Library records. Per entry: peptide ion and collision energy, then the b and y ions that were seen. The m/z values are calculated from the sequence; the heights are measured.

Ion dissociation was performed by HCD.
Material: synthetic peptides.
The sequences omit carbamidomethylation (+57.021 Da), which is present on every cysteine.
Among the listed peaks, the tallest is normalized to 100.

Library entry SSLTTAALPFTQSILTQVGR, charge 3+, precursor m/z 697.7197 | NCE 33
175.07	7	b2
175.12	25	y1
232.14	10	y2
288.16	12	b3
331.21	10	y3
459.27	24	y4
560.32	48	y5
632.33	9	b7
673.40	100	y6
673.88	12	y12(2+)
730.42	12	y13(2+)
745.41	10	b8
786.48	26	y7
873.52	62	y8
1001.57	21	y9
1002.56	8	y19(2+)
1102.62	23	y10
1249.69	10	y11
1346.74	33	y12

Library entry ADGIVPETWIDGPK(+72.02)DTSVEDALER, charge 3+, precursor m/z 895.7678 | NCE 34
175.12	83	y1
187.07	19	b2
244.09	65	b3
357.18	100	b4
488.28	42	y4
603.31	28	y5
716.35	20	y12(2+)
732.35	40	y6
831.42	35	y7
918.45	37	y8
1019.50	44	y9
1134.53	68	y10
1191.57	33	b22(2+)
1431.70	15	y12
1488.72	22	y13
1603.74	24	y14

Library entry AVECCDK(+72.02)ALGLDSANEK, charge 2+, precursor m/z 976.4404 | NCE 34
147.11	19	y1
171.11	38	b2
276.16	14	y2
300.16	18	b3
390.20	31	y3
461.24	17	y4
509.26	7	y10(2+)
548.27	58	y5
663.29	47	y6
776.38	16	y7
833.40	100	y8
946.48	63	y9
1017.52	67	y10
1217.64	22	y11
1332.66	17	y12

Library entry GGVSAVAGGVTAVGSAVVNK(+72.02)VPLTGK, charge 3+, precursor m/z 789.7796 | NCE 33
115.05	1	b2
147.11	7	y1
204.13	10	y2
214.12	6	b3
301.15	3	b4
305.18	19	y3
372.19	12	b5
418.27	3	y4
464.78	2	y8(2+)
471.26	10	b6
514.31	6	y9(2+)
515.32	100	y5
542.29	9	b7
599.31	3	b8
614.39	22	y6
656.34	3	b9
755.40	4	b10
814.50	8	y7
927.49	6	b12
928.55	21	y8
1026.56	3	b13
1027.61	21	y9
1083.58	3	b14
1126.68	9	y10
1170.61	2	b15
1197.72	3	y11
1241.65	3	b16
1284.75	5	y12
1340.72	2	b17
1341.77	11	y13
1440.84	3	y14

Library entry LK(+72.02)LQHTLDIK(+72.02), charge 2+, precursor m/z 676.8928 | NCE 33
110.07	15	imm(H)
219.13	9	y1
314.21	66	b2
427.29	1	b3
555.35	2	b4
620.35	12	y9(2+)
692.41	4	b5
793.46	5	b6
1021.57	26	b8
1039.58	100	y8
1239.69	11	y9

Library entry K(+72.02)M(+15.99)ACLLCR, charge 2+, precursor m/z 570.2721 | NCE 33
175.12	100	y1
346.66	4	b5(2+)
348.16	14	b2
419.20	6	b3

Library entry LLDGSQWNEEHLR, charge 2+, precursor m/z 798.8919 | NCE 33
175.12	100	y1
227.18	15	b2
288.20	23	y2
399.22	43	b4
425.26	20	y3
554.30	24	y4
556.27	94	y8(2+)
683.35	56	y5
1111.53	13	y8
1198.56	21	y9

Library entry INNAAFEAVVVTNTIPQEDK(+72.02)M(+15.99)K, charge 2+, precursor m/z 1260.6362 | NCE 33
147.11	4	y1
228.13	6	b2
413.21	6	b4
484.25	5	b5
494.26	7	y3
609.29	8	y4
760.36	8	b7
831.40	5	b8
930.47	6	b9
963.45	100	y7
1029.54	5	b10
1076.53	7	y8
1177.58	6	y9
1291.62	7	y10
1392.67	9	y11
1491.74	6	y12
1590.80	8	y13

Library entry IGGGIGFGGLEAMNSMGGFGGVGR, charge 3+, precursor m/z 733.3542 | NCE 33
166.11	6	y3(2+)
171.11	19	b2
175.12	21	y1
228.13	22	b3
232.14	8	y2
285.16	19	b4
388.23	9	y4
398.24	7	b5
445.25	38	y5
585.26	18	y12(2+)
592.32	11	y6
649.34	22	y7
706.36	100	y8
837.40	27	y9
924.44	20	y10
958.50	22	b11
1029.54	14	b12
1038.48	21	y11

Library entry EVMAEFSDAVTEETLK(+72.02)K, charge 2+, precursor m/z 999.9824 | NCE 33
147.11	50	y1
229.12	90	b2
347.23	52	y2
360.16	49	b3
431.20	19	b4
460.31	30	y3
561.36	26	y4
690.40	25	y5
819.45	27	y6
920.49	63	y7
980.40	17	b9
1019.56	50	y8
1090.60	74	y9
1205.63	24	y10
1292.66	82	y11
1439.73	100	y12
1568.77	21	y13
1639.81	20	y14

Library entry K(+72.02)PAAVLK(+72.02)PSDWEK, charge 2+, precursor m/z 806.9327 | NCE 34
147.11	11	y1
276.16	6	y2
298.18	15	b2
369.21	40	b3
440.25	23	b4
462.23	15	y3
475.29	10	b8(2+)
539.32	16	b5
577.26	4	y4
652.40	20	b6
664.29	4	y5
706.87	5	y12(2+)
761.35	100	y6
852.52	9	b7
961.46	30	y7
1074.55	34	y8
1151.63	2	b10
1173.61	24	y9
1244.65	17	y10
1315.69	19	y11
1412.74	12	y12

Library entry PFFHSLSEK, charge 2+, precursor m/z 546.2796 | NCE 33
147.11	37	y1
245.13	69	b2
265.13	1	b4(2+)
276.16	10	y2
308.65	2	b5(2+)
350.68	19	y6(2+)
363.19	24	y3
365.19	2	b6(2+)
392.20	13	b3
408.71	3	b7(2+)
424.22	16	y7(2+)
476.27	18	y4
497.75	21	y8(2+)
529.26	10	b4
563.30	60	y5
616.29	10	b5
700.36	69	y6
729.37	4	b6
816.40	6	b7
847.43	100	y7
945.45	5	b8
994.50	53	y8